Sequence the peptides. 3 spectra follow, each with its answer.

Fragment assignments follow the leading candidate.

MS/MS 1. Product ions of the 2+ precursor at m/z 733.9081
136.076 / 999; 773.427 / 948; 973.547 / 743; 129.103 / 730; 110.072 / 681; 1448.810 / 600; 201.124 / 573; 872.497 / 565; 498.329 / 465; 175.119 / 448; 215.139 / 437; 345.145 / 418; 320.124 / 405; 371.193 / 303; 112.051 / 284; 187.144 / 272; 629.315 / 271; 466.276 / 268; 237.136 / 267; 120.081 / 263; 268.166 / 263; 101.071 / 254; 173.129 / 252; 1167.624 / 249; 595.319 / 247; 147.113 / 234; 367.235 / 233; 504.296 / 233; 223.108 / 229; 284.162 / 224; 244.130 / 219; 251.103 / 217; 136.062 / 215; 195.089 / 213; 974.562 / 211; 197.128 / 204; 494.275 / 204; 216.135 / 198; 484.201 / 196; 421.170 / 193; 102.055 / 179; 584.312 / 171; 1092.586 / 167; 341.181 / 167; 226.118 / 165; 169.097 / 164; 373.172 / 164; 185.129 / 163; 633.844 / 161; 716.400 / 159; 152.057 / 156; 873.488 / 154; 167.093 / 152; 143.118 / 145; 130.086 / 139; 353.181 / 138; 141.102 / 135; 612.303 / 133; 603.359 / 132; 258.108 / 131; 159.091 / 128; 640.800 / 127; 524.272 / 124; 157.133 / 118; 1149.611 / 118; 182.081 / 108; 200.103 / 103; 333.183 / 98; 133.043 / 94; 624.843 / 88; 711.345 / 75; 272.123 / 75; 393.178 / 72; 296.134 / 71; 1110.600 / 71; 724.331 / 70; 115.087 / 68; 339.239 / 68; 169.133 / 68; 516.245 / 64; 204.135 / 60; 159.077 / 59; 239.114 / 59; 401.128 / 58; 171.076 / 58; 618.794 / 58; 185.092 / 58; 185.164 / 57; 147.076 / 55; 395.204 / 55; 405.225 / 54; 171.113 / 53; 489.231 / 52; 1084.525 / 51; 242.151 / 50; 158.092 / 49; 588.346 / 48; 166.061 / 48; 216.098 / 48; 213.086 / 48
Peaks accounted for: {"110.07": "H immonium", "158.09": "y1-NH3", "173.13": "a2", "175.12": "y1", "200.10": "int(GAA)", "201.12": "b2", "296.13": "int(GHT)", "395.20": "int(VGHT)", "466.28": "a5", "494.28": "b5", "584.31": "y13²⁺", "588.35": "y6", "595.32": "b6", "624.84": "y14-H2O²⁺", "633.84": "y14²⁺", "716.40": "y8", "773.43": "y9", "872.50": "y10", "973.55": "y11", "1092.59": "y12-H2O", "1110.60": "y12", "1149.61": "y13-H2O", "1167.62": "y13"}
Proposed peptide: SLVGHTVGGAAGVVSR [99%]
Taxon: Mus musculus
Order taken from the database: S1-L2, G9-A10, A11-S15

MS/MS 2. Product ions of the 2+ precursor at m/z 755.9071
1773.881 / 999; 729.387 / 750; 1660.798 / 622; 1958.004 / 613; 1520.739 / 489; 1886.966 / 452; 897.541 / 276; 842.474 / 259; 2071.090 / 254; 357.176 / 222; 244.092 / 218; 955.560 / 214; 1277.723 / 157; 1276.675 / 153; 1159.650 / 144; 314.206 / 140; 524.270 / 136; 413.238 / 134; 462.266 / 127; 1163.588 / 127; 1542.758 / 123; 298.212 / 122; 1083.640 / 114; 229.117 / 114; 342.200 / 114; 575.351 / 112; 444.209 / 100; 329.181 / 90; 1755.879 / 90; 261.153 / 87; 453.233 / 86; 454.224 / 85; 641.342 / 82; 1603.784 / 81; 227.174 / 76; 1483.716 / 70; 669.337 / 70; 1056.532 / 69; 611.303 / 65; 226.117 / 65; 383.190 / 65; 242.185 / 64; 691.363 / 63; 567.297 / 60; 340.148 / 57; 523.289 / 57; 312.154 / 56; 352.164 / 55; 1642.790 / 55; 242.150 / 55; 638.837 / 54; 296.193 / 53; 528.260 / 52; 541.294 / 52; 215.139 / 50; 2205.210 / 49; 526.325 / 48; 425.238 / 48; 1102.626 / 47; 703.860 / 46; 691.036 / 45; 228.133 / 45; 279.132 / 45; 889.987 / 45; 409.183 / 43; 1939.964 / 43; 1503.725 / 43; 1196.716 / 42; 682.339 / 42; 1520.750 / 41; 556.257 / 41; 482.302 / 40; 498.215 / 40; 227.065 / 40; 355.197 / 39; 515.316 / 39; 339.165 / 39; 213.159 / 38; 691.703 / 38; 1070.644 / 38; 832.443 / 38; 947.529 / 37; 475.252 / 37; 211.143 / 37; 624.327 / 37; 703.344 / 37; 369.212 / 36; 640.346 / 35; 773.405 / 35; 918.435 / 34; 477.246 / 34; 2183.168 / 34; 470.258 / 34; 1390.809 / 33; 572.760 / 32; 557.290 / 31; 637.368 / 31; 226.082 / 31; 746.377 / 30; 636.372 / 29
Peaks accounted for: {"352.16": "b3", "409.18": "b4", "528.26": "a5", "556.26": "b5", "641.34": "a6", "669.34": "b6", "729.39": "y6", "842.47": "y7", "955.56": "y8", "1102.63": "y9", "1159.65": "y10"}
Proposed peptide: GFFGFLLPESQIR [90%]
Taxon: Mus musculus
Order taken from the database: G1-F3, P8-R13

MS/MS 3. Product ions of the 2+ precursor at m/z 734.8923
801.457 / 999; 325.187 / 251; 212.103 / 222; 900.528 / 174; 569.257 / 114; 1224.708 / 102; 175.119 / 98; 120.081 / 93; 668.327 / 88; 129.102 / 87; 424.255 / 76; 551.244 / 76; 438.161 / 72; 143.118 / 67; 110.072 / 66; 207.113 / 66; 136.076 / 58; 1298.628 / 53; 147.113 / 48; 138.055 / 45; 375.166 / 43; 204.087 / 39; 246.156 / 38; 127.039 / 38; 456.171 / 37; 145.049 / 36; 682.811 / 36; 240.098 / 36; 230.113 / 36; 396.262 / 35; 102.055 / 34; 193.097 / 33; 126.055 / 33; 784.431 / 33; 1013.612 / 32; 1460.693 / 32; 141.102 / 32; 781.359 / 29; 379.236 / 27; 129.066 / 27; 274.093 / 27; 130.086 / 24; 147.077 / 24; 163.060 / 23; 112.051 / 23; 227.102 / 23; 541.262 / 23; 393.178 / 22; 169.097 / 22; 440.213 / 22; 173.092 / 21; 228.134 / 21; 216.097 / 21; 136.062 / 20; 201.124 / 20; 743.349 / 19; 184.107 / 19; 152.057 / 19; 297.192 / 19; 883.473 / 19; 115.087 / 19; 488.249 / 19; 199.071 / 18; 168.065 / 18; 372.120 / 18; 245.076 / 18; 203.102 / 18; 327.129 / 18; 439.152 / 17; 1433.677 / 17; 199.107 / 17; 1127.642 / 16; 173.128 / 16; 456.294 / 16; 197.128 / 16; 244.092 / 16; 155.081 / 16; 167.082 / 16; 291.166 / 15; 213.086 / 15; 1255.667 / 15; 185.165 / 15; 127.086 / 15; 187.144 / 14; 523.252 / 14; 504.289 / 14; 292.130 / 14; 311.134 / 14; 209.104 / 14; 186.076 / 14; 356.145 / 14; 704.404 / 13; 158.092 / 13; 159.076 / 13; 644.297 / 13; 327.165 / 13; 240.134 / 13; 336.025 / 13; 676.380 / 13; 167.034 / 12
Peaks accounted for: {"102.06": "a1", "158.09": "y1-NH3", "173.13": "int(SI-CO)", "175.12": "y1", "184.11": "int(PN-CO)", "197.13": "int(VP)", "201.12": "int(SI)", "212.10": "int(PN)", "213.09": "int(DP)", "228.13": "int(NL)", "245.08": "b2", "325.19": "int(PNL)", "327.13": "int(DPN)", "424.26": "int(PNLV)", "438.16": "b4-H2O", "440.21": "int(DPNL)", "456.17": "b4", "504.29": "y4", "541.26": "a5", "551.24": "b5-H2O", "569.26": "b5", "668.33": "b6", "704.40": "y6", "784.43": "y7-NH3", "801.46": "y7", "900.53": "y8", "1013.61": "y9", "1127.64": "y10", "1224.71": "y11"}
Proposed peptide: EDPNLVPSISNKR [99%]
Order taken from the database: E1-D2, S8-I9, S10-K12

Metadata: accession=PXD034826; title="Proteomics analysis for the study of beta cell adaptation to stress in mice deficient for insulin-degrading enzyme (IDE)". Sample organism: Mus musculus. The study asks how deficiency of insulin-degrading enzyme (IDE) affects protein homeostasis and the unfolded protein response in pancreatic beta cells. Islets from three IDE knockout and three wild-type non-obese diabetic (NOD) mice were compared by label-free proteomics, each sample injected three times. Islets (~100 per mouse) lysed in RIPA, ethanol-precipitated, reduced/alkylated (TCEP/CAA), trypsin digested; nanoLC on 50 cm C18 column, 180 min gradient, Q Exactive Plus, top-10 data-dependent HCD, triplicate injections. Digestion protease: trypsin. The peak lists were processed by MaxQuant, which moves fragments of known charge to their 1+ m/z.